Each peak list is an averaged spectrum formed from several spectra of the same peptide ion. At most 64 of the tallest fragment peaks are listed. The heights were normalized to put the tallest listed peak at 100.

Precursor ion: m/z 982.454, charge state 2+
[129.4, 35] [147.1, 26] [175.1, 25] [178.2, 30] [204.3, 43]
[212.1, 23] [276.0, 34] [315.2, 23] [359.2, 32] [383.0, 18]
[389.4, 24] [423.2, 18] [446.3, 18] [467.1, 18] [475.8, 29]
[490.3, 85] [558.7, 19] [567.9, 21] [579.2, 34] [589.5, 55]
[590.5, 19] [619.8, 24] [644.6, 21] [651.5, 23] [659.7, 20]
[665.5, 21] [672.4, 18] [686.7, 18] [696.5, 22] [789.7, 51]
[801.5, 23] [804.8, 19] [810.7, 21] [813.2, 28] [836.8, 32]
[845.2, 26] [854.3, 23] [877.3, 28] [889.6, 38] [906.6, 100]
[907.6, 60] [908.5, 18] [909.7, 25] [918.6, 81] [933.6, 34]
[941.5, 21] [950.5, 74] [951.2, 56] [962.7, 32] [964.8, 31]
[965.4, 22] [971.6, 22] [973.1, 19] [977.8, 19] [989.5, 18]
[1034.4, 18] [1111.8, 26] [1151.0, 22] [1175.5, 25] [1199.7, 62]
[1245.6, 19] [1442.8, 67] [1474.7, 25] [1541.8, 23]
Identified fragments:
mz,ion
147.1,y1
204.3,y2
276.0,b2
315.2,y3-NH3
389.4,y4
423.2,b3
490.3,y5
579.2,b5
589.5,y6
590.5,y6 isotope
789.7,y8
845.2,y16(2+)
971.6,b8-H2O
989.5,b8
1175.5,b10
1199.7,y12
1245.6,b11-NH3
1442.8,y14
1474.7,b13
1541.8,y15
Top candidate: M[Oxidation]QM[Oxidation]VGWSHADSIVTGQGK
Confidence: confident, 99%
Mods: oxidation on M1 and oxidation on M3
Share of listed intensity explained: 35%

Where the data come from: Sample species: Zea mays. Tandem mass spectra were obtained by HCD. Low-resolution MS/MS; allow 0.5 m/z on fragment masses.